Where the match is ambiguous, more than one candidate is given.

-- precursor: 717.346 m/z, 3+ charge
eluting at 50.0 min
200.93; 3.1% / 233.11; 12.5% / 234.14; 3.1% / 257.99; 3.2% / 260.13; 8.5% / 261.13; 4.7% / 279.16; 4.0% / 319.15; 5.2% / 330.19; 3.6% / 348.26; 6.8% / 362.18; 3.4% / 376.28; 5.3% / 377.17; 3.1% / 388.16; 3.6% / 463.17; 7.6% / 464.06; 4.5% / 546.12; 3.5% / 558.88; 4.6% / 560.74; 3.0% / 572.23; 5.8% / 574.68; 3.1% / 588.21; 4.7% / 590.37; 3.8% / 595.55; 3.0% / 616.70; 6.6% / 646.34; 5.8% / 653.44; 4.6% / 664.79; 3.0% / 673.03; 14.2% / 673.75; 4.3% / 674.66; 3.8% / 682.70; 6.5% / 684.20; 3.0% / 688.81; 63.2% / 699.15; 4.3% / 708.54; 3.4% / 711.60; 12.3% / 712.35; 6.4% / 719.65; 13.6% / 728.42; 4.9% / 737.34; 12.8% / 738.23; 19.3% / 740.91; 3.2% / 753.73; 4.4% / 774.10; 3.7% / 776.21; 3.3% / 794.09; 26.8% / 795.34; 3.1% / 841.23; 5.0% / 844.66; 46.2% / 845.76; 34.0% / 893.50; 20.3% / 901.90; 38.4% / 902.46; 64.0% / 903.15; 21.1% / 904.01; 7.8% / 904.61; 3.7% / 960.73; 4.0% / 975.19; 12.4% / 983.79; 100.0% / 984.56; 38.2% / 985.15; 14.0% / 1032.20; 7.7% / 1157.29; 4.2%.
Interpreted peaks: 260.13 y2 | 646.34 y5 | 558.88 y9^2 | 673.03 y11^2 | 737.34 y12^2 | 794.09 y13^2 | 844.66 y14^2 | 901.90 y15^2 | 983.79 y16^2 | 1032.20 y17^2 | 348.26 b3 | 463.17 b4 | 546.12 b5-H2O | 688.81 b12^2 or y17^3 | 711.60 parent-H2O^3
Likeliest peptide: SPYDTLELDRNAEEEQIK
Match confidence: 0.99
PTMs: none
Monoisotopic mass: 2149.0175 Da
Intensity explained: 46%
Backbone bonds with an ion: 10 of 17
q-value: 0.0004

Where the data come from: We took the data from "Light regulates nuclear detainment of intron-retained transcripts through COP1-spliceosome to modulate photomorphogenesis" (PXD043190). Species: Arabidopsis thaliana. Recorded for this sample: genotype: DCS6 overexpression (YFP tag); treatment: immunoprecipitation bait DCS6 (YFP tag). Protein digestion was performed with trypsin. The measurements used Orbitrap Fusion as the mass spectrometer and HCD for fragmentation. The fragment scans are low resolution (about ±0.5 m/z).